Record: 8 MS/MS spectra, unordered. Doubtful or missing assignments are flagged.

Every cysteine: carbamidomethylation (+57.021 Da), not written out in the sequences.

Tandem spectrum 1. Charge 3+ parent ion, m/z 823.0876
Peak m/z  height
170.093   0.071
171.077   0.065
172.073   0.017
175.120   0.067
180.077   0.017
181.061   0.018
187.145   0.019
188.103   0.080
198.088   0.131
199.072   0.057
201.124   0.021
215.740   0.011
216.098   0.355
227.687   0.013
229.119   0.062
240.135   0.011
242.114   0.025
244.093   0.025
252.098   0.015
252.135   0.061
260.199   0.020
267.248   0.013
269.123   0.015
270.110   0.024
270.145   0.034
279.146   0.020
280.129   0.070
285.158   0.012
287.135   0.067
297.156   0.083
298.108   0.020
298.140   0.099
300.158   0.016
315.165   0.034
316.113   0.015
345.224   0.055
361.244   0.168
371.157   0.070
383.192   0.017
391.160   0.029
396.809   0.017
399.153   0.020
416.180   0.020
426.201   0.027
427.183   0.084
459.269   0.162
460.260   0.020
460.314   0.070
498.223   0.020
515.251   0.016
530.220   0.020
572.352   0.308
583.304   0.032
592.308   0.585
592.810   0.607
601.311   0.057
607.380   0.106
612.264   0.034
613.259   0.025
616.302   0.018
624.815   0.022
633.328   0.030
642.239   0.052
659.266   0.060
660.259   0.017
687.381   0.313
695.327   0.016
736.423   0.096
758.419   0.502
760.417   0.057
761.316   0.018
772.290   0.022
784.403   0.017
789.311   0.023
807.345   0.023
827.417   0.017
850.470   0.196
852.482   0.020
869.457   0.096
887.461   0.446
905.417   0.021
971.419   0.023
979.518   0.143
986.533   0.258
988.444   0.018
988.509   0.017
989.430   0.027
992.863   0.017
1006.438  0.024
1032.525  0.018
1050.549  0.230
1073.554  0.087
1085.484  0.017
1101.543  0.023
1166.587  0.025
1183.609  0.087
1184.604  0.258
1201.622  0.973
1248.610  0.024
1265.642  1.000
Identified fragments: no assignments
Possible peptides: unknown

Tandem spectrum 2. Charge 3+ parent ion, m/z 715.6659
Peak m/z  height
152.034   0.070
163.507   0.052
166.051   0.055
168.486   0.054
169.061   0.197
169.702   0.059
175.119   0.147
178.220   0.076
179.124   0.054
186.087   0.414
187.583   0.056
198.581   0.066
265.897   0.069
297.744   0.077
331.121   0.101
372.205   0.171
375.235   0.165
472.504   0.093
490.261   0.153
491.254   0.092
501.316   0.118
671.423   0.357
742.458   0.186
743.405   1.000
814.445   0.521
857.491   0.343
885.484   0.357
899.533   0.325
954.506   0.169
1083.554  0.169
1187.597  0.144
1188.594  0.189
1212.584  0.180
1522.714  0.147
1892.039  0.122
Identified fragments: no assignments
Possible peptides: unidentified

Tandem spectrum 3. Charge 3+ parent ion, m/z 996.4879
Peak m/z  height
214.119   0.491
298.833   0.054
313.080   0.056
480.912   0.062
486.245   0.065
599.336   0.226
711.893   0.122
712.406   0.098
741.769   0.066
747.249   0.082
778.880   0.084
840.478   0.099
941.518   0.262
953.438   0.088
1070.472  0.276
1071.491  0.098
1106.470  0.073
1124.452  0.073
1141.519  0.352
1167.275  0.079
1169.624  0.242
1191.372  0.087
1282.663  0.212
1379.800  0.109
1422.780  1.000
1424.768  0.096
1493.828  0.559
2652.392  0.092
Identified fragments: no assignments
Possible peptides: none found

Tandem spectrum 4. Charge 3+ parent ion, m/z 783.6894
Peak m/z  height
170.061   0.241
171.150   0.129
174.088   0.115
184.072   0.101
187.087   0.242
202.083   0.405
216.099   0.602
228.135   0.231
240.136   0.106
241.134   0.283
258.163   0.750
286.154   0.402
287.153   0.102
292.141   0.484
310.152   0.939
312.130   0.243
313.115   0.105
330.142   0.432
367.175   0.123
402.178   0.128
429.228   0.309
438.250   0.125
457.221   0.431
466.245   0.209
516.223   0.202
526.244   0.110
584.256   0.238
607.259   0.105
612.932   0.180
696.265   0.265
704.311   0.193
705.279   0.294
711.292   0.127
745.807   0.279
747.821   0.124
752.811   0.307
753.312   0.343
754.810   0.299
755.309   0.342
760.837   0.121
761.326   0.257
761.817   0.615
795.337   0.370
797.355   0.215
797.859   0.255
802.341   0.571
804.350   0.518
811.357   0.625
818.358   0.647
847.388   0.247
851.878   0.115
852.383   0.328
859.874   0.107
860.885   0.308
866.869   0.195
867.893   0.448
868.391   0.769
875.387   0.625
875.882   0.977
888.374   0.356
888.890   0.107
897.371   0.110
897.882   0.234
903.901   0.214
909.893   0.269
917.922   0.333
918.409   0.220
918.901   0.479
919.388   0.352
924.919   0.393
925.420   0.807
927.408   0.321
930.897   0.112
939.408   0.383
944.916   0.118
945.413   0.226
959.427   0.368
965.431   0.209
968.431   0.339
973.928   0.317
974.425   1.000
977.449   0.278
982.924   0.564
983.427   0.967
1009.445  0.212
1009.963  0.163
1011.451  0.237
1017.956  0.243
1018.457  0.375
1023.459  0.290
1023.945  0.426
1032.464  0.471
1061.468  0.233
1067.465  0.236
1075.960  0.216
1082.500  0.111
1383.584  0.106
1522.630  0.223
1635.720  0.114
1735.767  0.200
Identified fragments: no assignments
Possible peptides: no confident match

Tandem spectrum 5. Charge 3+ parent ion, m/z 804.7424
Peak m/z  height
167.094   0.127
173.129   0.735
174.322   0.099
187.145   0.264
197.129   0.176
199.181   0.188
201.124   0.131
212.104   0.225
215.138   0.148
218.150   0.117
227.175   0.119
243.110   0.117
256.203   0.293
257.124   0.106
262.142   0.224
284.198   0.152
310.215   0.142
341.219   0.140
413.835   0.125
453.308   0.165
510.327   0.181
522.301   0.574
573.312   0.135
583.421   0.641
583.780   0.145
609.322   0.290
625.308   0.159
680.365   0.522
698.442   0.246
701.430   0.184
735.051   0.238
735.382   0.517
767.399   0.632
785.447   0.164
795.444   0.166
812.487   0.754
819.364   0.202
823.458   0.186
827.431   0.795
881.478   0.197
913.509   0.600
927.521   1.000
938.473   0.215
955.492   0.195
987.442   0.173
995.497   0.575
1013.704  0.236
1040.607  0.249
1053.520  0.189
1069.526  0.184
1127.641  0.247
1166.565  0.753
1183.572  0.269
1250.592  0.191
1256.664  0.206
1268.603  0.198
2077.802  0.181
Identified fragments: no assignments
Possible peptides: no confident match

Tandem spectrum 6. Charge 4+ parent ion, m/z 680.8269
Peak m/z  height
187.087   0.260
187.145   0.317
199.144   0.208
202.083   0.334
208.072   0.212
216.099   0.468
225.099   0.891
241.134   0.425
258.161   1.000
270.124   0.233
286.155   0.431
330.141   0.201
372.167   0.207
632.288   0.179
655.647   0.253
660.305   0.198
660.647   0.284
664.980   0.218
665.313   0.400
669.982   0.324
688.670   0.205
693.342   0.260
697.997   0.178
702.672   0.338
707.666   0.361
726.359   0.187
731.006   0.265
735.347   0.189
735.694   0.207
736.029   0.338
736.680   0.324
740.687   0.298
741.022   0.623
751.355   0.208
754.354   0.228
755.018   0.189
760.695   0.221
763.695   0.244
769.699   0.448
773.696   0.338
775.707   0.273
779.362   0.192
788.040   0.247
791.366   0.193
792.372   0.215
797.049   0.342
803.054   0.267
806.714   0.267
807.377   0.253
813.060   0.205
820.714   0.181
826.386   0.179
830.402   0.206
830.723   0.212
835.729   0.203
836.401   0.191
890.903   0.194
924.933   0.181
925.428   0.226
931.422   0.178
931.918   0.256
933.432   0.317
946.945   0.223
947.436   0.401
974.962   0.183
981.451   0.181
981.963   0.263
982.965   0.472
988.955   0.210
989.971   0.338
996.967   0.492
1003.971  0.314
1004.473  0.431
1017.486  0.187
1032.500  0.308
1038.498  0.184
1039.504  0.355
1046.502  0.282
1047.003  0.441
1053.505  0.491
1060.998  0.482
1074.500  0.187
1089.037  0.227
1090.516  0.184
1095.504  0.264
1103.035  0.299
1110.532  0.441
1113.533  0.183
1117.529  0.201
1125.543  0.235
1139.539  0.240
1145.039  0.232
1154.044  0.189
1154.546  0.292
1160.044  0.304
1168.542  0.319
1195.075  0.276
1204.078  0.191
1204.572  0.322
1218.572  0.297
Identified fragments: no assignments
Possible peptides: unknown

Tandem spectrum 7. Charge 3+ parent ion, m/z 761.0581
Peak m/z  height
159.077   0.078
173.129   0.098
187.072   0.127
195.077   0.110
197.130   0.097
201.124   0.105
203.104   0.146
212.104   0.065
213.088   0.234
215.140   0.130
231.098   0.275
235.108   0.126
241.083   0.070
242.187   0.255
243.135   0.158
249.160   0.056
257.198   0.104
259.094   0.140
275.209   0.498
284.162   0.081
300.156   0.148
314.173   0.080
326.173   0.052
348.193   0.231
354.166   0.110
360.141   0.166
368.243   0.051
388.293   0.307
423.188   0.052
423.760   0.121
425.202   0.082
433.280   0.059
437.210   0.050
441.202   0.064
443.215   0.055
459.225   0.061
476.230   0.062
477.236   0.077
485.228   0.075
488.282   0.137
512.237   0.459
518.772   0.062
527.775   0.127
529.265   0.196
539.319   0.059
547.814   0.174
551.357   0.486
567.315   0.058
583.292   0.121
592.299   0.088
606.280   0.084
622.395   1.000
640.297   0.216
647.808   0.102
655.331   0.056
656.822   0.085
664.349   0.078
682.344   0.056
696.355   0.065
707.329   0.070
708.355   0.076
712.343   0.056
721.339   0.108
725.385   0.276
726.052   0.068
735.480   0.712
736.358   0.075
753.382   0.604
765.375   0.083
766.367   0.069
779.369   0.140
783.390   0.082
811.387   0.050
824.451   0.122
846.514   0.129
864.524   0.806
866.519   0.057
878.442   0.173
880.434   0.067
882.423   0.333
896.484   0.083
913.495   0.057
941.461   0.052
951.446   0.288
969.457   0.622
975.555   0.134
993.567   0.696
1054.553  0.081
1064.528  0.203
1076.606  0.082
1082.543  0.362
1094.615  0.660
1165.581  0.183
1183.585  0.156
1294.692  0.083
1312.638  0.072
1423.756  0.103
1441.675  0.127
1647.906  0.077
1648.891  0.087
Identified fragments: y2 275.209; y3 388.293; y4 551.357; y5 622.395; y6 735.480; y6(2+) 368.243; y7 864.524; y8 993.567; y14 1647.906; y14(2+) 824.451; b2 259.094; y2-H2O 257.198; y7-H2O 846.514; y7-H2O(2+) 423.760; y8-H2O 975.555; y8-H2O(2+) 488.282; b2-H2O 241.083; b3-H2O 354.166; a2 231.098; int. IEG 300.156; int. ELA 314.173; int. LAY 348.193; int. EELA 443.215; int. ELAY 477.236; y14+i 1648.891
Possible peptides:
1. (ac)-TDLEMQIEGLNEELAYLKK with an M+2 precursor - 98%
Formula: C100H163N23O35S | Protein: Keratin, type I cytoskeletal 15 (KRT15, P19012) | Order taken from the database: T1-D2, L3-M5, Q6-N11

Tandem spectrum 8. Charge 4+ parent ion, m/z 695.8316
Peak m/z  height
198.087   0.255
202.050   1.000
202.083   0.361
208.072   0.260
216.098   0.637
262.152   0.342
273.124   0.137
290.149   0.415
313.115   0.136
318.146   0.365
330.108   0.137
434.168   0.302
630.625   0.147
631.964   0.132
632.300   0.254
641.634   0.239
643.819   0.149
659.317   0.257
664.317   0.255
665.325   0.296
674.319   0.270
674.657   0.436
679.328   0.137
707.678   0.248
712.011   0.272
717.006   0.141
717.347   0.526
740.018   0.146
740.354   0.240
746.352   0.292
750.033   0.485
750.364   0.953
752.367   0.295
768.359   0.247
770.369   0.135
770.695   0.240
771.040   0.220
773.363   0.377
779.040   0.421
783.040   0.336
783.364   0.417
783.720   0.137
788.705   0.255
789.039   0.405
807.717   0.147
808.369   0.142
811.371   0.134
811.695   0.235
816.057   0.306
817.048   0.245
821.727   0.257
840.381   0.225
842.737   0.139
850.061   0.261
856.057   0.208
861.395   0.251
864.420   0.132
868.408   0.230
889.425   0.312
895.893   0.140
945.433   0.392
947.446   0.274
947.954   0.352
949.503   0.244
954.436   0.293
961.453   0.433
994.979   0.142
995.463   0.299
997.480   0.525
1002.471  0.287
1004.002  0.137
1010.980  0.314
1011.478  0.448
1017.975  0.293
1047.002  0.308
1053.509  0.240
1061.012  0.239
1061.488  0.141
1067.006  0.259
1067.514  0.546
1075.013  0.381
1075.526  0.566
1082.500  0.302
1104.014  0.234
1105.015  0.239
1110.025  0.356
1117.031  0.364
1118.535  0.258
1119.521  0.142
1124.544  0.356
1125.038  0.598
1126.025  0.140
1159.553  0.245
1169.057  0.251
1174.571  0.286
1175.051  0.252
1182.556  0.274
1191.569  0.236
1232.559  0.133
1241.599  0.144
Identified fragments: no assignments
Possible peptides: no confident match

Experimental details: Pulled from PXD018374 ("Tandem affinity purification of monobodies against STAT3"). Organism(s): Homo sapiens. TAP elution with HCl, SDS-PAGE, 4 gel slices per lane, in-gel trypsin digestion, StageTip desalting, Dionex nanoUPLC C18 coupled to Q Exactive, data-dependent HCD acquisition. Instrument for these spectra: Q Exactive.